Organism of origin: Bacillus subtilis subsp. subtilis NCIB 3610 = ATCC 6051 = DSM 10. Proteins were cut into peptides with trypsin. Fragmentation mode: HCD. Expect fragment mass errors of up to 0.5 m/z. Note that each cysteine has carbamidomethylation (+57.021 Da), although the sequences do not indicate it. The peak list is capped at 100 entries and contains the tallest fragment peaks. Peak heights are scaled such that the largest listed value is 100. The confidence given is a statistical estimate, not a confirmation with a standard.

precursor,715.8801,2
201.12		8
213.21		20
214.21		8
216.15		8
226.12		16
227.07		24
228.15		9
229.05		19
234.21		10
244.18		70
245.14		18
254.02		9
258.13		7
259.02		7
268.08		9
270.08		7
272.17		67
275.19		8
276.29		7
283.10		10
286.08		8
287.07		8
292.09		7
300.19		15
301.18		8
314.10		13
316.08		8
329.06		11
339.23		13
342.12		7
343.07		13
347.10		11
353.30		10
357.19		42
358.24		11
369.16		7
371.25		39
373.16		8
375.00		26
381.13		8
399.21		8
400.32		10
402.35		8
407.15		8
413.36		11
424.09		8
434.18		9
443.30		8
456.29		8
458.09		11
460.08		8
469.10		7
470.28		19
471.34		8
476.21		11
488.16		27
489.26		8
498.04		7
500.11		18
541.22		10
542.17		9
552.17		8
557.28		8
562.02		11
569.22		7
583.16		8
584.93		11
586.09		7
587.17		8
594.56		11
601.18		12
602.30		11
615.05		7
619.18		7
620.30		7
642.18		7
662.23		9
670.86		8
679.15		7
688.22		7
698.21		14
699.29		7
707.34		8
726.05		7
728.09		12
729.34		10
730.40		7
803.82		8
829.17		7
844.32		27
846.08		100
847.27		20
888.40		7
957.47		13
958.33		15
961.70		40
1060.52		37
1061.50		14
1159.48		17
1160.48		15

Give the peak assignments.
216.15	y2-H2O+
234.21	y2+
244.18	a3+
272.17	b3+
347.10	y3+
353.30	b4-H2O+
371.25	b4+
470.28	b5+
471.34	b5+ 13C
476.21	y4+
557.28	a6+
662.23	y5+
961.70	y8+
1060.52	y9+
1061.50	y9+ 13C
1159.48	y10+
1160.48	y10+ 13C

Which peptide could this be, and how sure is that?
{"SAIVVDPSWELSK": 0.99}